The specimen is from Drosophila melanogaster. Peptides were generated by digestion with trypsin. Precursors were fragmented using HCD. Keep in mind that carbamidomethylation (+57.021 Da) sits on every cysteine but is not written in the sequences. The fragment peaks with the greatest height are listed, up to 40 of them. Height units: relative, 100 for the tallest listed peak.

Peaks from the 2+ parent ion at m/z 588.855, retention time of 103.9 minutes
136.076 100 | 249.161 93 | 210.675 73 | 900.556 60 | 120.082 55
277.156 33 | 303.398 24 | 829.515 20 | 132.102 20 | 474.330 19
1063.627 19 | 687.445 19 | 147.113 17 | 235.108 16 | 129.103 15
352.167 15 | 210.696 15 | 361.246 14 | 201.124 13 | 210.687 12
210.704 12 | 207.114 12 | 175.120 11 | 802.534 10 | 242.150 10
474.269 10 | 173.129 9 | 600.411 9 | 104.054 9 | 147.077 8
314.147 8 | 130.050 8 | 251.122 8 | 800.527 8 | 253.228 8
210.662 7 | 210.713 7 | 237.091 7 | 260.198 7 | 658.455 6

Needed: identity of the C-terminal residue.
Residue: lysine (K).

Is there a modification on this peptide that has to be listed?
Nope.

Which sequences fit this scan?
{"IYAGNAILTLK": 0.99}

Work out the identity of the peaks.
129.103 [y_1-H2O], 136.076 [Y immonium], 147.113 [y_1], 207.114 [internal YA-CO], 235.108 [internal YA], 249.161 [a_2], 260.198 [y_2], 277.156 [b_2], 314.147 [internal AGNA], 361.246 [y_3], 474.330 [y_4], 658.455 [y_6], 829.515 [y_8], 900.556 [y_9], 1063.627 [y_10]